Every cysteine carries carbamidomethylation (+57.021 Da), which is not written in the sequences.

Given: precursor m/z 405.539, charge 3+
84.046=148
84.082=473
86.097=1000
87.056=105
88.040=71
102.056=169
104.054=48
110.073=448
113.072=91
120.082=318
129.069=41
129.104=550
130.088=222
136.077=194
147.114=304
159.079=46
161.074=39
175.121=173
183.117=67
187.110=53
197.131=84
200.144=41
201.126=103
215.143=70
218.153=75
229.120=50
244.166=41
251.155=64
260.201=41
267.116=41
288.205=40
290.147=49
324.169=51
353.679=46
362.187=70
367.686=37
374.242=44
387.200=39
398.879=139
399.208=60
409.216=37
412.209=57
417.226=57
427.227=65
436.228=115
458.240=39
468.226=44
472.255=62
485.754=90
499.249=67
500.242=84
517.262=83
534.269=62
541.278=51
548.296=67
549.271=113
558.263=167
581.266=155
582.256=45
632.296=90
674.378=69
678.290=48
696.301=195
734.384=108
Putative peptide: VDEHTVCGVAK
Confidence in the match: 99%
Modified residues: only the fixed ones
Chemical formula: C50H83N15O18S
Share of listed intensity explained: 42%
Species: Homo sapiens
Termini: one end was not made by the enzyme
Residues the ladder does not order: D2-E3, G8-V9
Peak labels:
84.046=148 <Imm-E-H2O>
84.082=473 <Imm-K-NH3>
86.097=1000 <?>
87.056=105 <?>
88.040=71 <Imm-D>
102.056=169 <Imm-E>
104.054=48 <?>
110.073=448 <Imm-H>
113.072=91 <?>
120.082=318 <?>
129.069=41 <?>
129.104=550 <y1-H2O>
130.088=222 <y1-NH3>
136.077=194 <?>
147.114=304 <y1>
159.079=46 <?>
161.074=39 <?>
175.121=173 <?>
183.117=67 <?>
187.110=53 <a2>
197.131=84 <?>
200.144=41 <?>
201.126=103 <y2-NH3>
215.143=70 <?>
218.153=75 <y2>
229.120=50 <?>
244.166=41 <?>
251.155=64 <?>
260.201=41 <?>
267.116=41 <?>
288.205=40 <?>
290.147=49 <?>
324.169=51 <?>
353.679=46 <?>
362.187=70 <?>
367.686=37 <?>
374.242=44 <y4>
387.200=39 <?>
398.879=139 <?>
399.208=60 <?>
409.216=37 <?>
412.209=57 <?>
417.226=57 <?>
427.227=65 <y8-H2O²⁺>
436.228=115 <y8²⁺>
458.240=39 <?>
468.226=44 <?>
472.255=62 <?>
485.754=90 <?>
499.249=67 <?>
500.242=84 <?>
517.262=83 <?>
534.269=62 <y5>
541.278=51 <?>
548.296=67 <?>
549.271=113 <?>
558.263=167 <y10²⁺>
581.266=155 <?>
582.256=45 <b5>
632.296=90 <?>
674.378=69 <?>
678.290=48 <?>
696.301=195 <?>
734.384=108 <y7>

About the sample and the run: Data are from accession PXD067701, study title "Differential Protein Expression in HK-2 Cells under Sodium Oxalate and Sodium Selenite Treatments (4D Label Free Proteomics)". Sample: Homo sapiens. Sample conditions: strain: HK-2; material: cells; treatment: sodium oxalate. Protease for the digest: trypsin. Fragmentation: HCD; instrument: Q Exactive.